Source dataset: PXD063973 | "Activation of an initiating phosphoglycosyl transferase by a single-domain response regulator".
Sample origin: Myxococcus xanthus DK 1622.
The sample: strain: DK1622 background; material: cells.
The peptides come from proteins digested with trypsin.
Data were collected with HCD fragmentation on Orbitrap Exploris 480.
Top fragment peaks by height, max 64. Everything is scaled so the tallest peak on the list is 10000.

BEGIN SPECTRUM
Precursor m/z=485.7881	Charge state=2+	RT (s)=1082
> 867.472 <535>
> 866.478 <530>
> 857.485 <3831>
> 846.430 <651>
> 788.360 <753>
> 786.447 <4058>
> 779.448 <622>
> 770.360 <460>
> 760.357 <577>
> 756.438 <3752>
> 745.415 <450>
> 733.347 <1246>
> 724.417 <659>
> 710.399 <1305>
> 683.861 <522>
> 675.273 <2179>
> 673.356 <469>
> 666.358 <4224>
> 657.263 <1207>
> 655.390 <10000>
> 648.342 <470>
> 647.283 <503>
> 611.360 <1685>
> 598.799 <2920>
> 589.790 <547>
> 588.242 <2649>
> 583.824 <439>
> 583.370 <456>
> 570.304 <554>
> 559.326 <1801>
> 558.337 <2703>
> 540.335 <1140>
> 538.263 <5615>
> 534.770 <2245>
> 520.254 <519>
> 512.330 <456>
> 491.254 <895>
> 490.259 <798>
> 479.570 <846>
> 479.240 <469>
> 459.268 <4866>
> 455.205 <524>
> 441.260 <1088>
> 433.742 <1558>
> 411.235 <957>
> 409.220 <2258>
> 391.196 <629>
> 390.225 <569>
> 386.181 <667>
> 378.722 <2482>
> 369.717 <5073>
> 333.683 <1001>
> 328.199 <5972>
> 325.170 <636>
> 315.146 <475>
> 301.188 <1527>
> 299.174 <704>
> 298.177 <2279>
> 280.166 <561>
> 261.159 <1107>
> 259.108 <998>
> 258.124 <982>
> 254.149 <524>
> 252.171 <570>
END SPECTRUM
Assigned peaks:
261.159,y3
559.326,y6
280.166,y6^2+
786.447,y9
857.485,y10
299.174,b4
655.390,y7-NH3
328.199,y7-NH3^2+
Putative peptide: IAGGIANIGGK - 0.99
Modified residues: none
Molecular formula: C42H75N13O13
Explained intensity: 27%
Backbone bonds with an ion: 5 of 10
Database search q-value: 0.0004
Source protein: Uncharacterized protein (MXAN_7389, Q1CVS7)
Position in protein: 21-31
Neutral mass: 969.562 Da